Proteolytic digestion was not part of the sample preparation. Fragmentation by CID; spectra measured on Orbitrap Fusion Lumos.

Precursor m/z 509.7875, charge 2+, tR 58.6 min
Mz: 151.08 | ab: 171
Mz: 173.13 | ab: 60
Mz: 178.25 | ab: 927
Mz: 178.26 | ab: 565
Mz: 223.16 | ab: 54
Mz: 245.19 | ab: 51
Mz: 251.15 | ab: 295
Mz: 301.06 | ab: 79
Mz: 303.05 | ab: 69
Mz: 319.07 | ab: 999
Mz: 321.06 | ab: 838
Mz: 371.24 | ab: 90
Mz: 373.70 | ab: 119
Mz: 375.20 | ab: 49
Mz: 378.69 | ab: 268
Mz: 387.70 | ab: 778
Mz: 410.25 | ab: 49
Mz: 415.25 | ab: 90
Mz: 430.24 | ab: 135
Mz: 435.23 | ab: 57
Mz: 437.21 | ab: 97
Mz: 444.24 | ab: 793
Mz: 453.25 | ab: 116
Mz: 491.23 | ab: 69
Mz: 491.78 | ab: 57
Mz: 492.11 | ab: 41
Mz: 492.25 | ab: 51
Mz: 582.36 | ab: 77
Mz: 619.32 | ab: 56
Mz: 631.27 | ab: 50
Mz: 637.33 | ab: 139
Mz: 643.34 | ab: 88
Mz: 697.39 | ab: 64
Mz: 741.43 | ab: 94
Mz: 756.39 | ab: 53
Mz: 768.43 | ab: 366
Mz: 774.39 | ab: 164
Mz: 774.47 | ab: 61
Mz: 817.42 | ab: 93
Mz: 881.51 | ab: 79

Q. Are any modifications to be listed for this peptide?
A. Modifications to report: none.

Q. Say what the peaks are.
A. 223.16: a2 | 245.19: y2 | 251.15: b2 | 378.69: b7-H2O²⁺ | 387.70: b7²⁺ | 435.23: b8-H2O²⁺ | 437.21: b4 | 444.24: b8²⁺ | 582.36: y5 | 619.32: b6-H2O | 637.33: b6 | 697.39: y6 | 756.39: b7-H2O | 768.43: y7 | 774.39: b7 | 881.51: y8

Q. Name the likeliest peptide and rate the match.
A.
  HLADLSHLI, probability 0.99